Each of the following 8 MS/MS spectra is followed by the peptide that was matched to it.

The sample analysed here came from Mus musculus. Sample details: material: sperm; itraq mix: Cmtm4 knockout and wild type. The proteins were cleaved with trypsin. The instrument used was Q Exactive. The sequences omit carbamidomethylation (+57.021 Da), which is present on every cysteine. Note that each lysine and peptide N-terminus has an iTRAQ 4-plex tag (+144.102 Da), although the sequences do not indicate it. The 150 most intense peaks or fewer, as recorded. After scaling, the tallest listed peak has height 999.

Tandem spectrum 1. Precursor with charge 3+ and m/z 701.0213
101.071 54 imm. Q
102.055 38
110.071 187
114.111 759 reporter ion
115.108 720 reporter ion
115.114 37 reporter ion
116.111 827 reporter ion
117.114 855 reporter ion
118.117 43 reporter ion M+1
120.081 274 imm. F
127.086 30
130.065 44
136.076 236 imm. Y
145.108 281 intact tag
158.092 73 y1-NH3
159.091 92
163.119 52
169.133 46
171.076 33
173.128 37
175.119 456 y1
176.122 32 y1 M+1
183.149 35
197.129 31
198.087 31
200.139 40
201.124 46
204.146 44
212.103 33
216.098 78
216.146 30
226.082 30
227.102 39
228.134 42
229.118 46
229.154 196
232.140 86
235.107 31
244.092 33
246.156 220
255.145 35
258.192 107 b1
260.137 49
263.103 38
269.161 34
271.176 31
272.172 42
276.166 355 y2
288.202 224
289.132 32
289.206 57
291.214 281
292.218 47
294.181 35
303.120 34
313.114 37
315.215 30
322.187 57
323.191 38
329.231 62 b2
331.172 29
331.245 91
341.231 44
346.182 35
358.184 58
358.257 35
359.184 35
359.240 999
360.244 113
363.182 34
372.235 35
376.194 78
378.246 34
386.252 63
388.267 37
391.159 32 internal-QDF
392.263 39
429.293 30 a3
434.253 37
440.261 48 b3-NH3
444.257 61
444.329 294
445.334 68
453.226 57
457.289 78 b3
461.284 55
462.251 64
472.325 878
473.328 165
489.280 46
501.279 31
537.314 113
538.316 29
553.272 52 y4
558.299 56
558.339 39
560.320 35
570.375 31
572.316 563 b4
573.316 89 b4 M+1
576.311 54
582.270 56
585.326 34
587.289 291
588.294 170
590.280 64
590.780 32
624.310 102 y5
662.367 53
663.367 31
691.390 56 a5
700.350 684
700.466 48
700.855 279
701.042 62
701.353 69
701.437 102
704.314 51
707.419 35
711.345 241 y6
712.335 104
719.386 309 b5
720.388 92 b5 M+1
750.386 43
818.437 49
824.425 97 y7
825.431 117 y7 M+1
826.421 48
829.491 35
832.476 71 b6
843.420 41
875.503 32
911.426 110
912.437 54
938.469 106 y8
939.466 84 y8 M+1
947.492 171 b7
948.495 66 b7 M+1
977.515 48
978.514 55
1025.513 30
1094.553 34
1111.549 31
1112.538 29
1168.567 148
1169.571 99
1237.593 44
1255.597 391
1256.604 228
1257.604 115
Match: LAQDFLDSQNLSAYNTR selected as M+1
Confidence: 0.99
PTMs: only the fixed ones | Bonds covered: 14 of 16

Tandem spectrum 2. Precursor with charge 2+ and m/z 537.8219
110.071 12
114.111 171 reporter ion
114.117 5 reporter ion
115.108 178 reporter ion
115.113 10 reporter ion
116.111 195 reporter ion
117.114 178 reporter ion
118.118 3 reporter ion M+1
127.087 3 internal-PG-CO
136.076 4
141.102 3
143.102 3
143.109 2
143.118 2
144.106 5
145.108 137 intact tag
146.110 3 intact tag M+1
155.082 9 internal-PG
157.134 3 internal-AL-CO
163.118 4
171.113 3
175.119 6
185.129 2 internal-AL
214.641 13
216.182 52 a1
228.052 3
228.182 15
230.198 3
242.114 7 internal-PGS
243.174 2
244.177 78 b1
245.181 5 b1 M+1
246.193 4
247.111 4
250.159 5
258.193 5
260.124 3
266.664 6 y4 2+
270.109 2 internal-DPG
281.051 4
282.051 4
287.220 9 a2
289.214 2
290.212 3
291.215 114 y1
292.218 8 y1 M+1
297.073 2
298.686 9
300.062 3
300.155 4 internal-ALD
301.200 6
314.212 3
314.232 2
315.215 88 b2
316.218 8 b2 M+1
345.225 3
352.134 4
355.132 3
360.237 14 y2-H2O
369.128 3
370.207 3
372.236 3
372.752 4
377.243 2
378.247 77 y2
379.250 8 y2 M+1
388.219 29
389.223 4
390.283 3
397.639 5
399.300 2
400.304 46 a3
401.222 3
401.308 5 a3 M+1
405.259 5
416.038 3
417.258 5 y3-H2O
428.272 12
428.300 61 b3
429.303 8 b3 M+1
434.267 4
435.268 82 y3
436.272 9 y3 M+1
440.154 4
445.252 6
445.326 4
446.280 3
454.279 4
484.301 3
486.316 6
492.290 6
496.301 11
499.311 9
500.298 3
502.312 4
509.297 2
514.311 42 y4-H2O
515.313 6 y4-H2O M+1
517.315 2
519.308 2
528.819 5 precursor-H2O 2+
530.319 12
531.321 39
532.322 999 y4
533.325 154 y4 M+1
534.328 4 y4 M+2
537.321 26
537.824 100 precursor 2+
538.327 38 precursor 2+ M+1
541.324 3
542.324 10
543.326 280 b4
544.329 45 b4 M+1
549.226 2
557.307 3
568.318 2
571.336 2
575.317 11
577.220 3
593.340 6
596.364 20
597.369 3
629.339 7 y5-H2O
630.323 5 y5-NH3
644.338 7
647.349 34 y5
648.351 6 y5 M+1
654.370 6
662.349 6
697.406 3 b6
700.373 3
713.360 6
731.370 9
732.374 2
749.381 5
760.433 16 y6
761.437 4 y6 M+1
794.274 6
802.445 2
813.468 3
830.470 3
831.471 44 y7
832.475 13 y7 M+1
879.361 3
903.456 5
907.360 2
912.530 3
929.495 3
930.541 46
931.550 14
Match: VALDPGSK
Confidence: 0.99
PTMs: only the fixed ones | Bonds covered: 7 of 7 | Source protein: Dolichyl-diphosphooligosaccharide--protein glycosyltransferase subunit 1 (Rpn1, Q91YQ5)

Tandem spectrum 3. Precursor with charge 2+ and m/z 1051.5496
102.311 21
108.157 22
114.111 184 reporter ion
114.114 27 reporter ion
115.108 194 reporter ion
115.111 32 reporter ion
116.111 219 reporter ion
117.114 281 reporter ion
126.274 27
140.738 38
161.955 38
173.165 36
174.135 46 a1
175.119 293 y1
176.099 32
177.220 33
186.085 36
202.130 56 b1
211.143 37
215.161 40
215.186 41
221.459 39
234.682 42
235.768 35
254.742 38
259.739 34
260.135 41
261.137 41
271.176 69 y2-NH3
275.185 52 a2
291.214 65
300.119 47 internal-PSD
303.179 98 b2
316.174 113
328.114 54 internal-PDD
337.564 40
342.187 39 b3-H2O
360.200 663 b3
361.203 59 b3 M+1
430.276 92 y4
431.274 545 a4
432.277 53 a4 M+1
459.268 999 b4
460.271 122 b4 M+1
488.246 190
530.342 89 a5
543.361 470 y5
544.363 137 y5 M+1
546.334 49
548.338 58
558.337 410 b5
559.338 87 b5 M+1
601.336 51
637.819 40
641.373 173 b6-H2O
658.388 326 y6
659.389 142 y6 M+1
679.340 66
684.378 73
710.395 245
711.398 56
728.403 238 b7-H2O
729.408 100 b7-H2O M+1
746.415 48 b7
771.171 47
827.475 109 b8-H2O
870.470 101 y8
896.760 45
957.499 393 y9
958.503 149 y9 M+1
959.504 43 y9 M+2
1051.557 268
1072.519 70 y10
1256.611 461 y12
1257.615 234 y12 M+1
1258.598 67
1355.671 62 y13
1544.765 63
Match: GTGVVTSVPSDSPDDLAALR selected as M+1
Confidence: 0.99
PTMs: only the fixed ones | Bonds covered: 14 of 19 | Source protein: Leucine--tRNA ligase, cytoplasmic (Lars1, Q8BMJ2)

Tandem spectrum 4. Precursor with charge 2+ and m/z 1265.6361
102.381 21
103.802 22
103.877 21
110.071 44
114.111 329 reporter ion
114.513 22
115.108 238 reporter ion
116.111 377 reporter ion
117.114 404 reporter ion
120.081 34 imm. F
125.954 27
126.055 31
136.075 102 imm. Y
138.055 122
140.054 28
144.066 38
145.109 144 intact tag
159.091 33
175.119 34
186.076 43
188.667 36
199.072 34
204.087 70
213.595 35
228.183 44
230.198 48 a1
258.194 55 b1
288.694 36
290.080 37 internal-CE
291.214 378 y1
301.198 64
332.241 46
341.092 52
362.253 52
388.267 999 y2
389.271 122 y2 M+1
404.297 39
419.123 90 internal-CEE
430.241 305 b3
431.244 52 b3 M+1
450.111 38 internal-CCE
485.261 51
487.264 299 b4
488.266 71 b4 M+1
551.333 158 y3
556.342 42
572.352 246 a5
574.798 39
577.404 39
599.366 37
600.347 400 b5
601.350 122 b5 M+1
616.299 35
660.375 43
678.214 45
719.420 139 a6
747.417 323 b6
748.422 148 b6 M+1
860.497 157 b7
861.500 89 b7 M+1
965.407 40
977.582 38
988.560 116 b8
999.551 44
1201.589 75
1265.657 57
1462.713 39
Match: LGDGLFLQCCEEVAELYPK selected as M+1
Confidence: 0.99
PTMs: only the fixed ones | Bonds covered: 10 of 18 | Source protein: Isocitrate dehydrogenase [NAD] subunit, mitochondrial (Idh3b, Q91VA7)

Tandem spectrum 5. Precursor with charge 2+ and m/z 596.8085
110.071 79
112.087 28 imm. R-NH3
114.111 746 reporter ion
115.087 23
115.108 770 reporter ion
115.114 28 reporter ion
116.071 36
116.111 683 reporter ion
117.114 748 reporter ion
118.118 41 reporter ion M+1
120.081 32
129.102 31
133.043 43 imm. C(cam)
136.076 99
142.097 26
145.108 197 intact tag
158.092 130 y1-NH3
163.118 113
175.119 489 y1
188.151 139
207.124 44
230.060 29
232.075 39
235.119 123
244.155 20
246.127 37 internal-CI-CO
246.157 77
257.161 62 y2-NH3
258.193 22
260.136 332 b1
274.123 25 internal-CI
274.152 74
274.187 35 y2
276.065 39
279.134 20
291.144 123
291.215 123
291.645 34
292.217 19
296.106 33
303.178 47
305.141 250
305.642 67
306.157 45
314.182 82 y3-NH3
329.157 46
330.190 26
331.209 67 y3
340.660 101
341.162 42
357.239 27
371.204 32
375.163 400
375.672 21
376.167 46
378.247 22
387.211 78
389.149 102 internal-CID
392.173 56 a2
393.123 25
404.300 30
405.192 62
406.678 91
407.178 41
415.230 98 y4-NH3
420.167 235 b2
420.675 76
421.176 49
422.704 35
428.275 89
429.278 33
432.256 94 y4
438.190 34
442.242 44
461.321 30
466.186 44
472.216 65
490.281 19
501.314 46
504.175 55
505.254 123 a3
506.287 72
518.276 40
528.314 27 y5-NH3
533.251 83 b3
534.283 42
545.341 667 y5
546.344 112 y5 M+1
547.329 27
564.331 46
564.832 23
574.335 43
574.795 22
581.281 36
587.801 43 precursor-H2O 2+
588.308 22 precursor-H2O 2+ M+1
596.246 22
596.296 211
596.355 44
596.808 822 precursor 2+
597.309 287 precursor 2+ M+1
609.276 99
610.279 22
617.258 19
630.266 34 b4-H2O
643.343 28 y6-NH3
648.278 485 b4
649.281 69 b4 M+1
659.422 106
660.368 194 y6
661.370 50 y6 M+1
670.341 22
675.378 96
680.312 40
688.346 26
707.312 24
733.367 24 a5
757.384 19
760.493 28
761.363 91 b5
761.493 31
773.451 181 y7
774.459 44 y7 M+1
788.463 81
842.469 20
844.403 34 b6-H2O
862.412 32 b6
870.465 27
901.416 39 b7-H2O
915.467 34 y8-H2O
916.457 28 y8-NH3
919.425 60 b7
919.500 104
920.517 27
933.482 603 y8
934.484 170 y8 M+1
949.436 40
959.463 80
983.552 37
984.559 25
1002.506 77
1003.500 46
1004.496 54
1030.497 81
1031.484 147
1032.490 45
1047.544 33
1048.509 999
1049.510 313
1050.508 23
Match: N(deam)CIDITGVR
Confidence: 0.99
PTMs: deamidation on N1 | Bonds covered: 8 of 8 | Source protein: Vesicular integral-membrane protein VIP36 (Lman2, Q9DBH5)

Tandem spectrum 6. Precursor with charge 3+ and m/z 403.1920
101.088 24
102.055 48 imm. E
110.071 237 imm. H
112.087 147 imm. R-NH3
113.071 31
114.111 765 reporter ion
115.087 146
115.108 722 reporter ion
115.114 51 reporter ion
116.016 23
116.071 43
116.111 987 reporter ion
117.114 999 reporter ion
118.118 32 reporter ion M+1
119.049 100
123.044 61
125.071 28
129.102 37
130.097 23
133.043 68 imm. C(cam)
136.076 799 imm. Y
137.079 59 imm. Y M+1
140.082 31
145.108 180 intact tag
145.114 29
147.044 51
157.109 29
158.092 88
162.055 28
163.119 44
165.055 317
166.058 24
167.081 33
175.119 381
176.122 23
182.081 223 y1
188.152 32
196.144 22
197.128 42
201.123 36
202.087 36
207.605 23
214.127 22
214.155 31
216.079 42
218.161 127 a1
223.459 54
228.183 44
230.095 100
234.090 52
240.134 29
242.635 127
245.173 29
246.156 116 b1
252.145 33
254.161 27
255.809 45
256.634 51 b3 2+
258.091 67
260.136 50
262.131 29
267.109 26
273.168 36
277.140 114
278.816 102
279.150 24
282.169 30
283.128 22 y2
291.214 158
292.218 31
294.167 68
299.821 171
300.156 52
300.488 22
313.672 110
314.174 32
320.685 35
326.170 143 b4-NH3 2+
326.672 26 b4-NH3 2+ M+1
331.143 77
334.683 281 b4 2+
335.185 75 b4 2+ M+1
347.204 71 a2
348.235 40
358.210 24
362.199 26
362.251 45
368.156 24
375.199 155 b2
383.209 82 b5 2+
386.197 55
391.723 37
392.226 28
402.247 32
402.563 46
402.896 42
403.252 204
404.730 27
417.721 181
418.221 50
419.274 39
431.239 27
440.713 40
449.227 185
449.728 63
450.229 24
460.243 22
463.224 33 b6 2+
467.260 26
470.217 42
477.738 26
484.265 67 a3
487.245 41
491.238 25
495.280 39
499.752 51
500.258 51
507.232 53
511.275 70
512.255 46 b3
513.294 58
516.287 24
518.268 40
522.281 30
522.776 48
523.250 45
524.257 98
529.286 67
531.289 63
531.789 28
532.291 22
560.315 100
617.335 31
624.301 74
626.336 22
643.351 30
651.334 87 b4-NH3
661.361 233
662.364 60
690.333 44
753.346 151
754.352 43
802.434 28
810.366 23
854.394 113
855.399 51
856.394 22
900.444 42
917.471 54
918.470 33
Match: TEHRPCTY
Confidence: 0.99
PTMs: only the fixed ones | Bonds covered: 7 of 7 | Source protein: Protein MENT (Ment, Q569E4)

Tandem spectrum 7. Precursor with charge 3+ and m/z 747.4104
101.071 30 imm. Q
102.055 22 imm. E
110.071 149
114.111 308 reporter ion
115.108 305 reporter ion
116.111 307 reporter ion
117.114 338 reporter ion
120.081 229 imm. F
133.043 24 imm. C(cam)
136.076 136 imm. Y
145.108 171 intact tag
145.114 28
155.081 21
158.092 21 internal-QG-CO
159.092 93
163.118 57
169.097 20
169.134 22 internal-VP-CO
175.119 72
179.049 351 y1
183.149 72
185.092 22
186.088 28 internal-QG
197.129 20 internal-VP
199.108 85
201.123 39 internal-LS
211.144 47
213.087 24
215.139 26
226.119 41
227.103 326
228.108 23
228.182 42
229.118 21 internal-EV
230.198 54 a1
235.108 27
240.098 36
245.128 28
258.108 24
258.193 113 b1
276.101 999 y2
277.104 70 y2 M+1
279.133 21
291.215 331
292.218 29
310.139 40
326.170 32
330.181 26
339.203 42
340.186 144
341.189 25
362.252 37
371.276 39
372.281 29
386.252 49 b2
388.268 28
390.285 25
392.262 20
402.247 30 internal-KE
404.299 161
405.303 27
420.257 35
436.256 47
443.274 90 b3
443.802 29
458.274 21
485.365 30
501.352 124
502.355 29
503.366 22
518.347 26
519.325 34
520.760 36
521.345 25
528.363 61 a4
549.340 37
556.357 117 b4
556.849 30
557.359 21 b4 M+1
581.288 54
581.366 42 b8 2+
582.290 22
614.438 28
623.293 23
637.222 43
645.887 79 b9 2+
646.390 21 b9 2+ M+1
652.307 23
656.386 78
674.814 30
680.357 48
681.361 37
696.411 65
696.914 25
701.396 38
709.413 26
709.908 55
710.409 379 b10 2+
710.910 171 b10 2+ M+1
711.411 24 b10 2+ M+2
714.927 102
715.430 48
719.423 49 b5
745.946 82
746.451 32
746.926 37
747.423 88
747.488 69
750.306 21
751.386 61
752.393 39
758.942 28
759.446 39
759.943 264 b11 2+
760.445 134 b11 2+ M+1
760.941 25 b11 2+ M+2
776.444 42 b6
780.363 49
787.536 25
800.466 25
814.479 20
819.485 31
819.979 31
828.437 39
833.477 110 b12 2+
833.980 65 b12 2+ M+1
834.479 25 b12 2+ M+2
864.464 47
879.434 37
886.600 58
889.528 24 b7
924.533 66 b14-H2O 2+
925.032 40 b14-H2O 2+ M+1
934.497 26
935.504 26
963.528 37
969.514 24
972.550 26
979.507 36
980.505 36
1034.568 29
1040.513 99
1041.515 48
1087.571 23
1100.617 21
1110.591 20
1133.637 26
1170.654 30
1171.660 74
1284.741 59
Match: IQGLYGIKEEVFLSVPC
Confidence: 0.99
PTMs: only the fixed ones | Bonds covered: 14 of 16 | Source protein: L-lactate dehydrogenase (Ldhal6b, Q8BVP2)

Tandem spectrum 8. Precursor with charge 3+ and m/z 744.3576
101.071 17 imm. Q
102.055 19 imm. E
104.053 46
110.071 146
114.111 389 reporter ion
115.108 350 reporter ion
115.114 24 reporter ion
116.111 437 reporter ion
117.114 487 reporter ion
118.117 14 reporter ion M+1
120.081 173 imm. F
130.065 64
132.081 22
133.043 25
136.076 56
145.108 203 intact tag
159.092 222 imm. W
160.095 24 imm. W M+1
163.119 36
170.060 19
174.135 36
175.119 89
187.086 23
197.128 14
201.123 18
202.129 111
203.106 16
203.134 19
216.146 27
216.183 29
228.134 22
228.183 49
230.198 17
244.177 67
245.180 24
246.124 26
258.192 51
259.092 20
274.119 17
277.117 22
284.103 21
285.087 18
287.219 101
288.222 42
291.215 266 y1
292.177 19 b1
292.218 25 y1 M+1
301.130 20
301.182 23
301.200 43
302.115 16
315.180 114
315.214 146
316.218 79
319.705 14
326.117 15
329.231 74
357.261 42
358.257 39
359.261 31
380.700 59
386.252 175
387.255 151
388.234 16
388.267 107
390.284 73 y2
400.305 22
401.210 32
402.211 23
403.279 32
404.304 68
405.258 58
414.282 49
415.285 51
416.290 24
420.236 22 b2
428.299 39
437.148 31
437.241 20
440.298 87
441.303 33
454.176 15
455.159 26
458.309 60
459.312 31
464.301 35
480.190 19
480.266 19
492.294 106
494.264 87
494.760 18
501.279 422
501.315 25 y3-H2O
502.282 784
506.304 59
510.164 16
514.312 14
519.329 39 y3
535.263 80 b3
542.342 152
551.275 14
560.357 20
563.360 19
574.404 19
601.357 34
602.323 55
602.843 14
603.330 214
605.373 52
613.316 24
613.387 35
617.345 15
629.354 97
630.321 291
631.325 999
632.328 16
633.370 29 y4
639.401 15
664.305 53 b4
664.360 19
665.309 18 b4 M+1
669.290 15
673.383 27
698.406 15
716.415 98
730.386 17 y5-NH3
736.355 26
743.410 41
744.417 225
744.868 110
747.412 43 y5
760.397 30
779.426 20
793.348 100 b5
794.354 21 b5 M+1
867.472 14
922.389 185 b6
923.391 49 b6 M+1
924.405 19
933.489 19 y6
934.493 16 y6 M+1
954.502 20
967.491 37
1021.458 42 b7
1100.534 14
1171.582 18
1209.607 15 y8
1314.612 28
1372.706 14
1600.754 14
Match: FQDEEEVFEWNNEVK selected as M+1
Confidence: 0.99
PTMs: only the fixed ones | Bonds covered: 13 of 14 | Source protein: Alpha-aminoadipic semialdehyde dehydrogenase (Aldh7a1, Q9DBF1)